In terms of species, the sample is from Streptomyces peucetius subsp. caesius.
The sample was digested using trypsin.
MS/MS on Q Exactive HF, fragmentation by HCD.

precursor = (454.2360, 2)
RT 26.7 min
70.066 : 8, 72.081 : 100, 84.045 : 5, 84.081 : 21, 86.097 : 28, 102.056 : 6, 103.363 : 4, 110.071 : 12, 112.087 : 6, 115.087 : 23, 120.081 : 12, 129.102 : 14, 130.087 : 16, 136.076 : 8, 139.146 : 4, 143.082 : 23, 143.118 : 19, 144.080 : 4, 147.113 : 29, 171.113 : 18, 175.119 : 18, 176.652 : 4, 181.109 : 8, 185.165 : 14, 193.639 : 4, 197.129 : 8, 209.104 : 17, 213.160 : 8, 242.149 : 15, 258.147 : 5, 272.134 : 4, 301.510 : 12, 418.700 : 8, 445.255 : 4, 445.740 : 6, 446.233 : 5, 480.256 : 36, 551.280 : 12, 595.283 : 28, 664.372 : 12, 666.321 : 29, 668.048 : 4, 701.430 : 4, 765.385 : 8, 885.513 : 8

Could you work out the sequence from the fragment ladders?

The precursor sits at m/z 454.2360 with charge 2+, so the neutral mass is 906.457 Da.

Beginning at water plus a proton (19.018), read the y ions from the C-terminus:
y1 175.119: +156.101 = R
y ion 480.256: +305.137 = residues not identified by this step
y ion 595.283: +115.027 = D
y ion 666.321: +71.038 = A
y ion 765.385: +99.064 = V
Final y -> MH+: 142.08 = possibly A + A

We read the b series from the N-terminus, starting from a proton (1.007):
b2 143.082: +142.075 = possibly A + A
b3 242.149: +99.067 = V

Putting the steps together: <142.075>VAD<305.137>R. This is not a full sequence.

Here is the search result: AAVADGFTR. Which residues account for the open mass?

142.075 Da is AA, whose residues add up to 142.074.
305.137 Da is GFT, whose residues add up to 305.138.
Its calculated mass is 906.456 Da, and the precursor gives 906.457.

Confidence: high
Annotated peaks: 72.081 [immonium V] | 112.087 [immonium R-NH3] | 115.087 [a2] | 120.081 [immonium F] | 143.082 [b2] | 143.118 [internal AV-CO] | 171.113 [internal AV] | 175.119 [y1] | 242.149 [b3] | 480.256 [y4] | 595.283 [y5] | 666.321 [y6] | 765.385 [y7]